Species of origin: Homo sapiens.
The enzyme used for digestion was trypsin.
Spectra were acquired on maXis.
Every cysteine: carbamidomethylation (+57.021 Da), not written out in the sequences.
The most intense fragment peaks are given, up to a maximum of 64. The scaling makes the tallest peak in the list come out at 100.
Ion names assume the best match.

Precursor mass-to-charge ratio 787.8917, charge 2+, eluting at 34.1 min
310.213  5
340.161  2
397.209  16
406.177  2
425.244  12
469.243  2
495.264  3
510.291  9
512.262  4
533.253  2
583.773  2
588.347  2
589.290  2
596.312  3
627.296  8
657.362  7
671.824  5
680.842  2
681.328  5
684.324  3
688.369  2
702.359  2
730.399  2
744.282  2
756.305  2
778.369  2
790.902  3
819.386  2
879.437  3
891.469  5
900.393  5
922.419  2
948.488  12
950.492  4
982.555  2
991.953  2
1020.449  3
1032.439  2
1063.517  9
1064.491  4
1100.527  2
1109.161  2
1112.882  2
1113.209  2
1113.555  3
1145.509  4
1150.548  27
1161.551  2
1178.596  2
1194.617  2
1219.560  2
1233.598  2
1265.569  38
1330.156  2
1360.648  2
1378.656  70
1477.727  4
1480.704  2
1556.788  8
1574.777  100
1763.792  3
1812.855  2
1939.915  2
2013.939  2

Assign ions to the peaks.
397.209 = y3 +YSK, 510.291 = y4 +L, 657.362 = y5 +F, 891.469 = y7 +SF, 948.488 = y8 +G, 1063.517 = y9 +D, 1150.548 = y10 +S, 1265.569 = y11 +D, 1378.656 = y12 +L, 1477.727 = y13 +V, 310.213 = b3 +PVL, 425.244 = b4 +D, 627.296 = b6 +SD, 684.324 = b7 +G, 1178.596 = b11, 1360.648 = y12-H2O, 681.328 = y12-NH3++, 1574.777 = p, 495.264 = internal SFFL

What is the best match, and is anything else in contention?
PVLDSDGSFFLYSK (confidence 0.99)

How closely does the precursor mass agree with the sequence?
The calculated m/z comes out at 787.8905, for an error of +1.5 ppm.

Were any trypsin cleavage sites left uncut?
None were missed.

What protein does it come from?
Immunoglobulin gamma-1 heavy chain (P0DOX5), residues 398 to 411 (not unique: other genes encoding it, 1).